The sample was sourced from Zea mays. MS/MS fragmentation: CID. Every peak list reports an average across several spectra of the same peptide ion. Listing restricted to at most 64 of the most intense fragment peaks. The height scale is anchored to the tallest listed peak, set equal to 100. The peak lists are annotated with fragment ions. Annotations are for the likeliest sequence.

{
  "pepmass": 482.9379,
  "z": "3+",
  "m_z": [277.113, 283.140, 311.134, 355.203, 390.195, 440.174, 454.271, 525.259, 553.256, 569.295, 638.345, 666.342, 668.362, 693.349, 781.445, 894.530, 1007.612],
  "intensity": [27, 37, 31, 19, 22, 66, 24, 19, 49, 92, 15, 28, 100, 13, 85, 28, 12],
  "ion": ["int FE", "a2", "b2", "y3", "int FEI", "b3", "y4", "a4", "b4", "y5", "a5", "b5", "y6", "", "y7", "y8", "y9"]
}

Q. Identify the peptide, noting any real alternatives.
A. YFEIILVDVAHK
Confidence: 0.99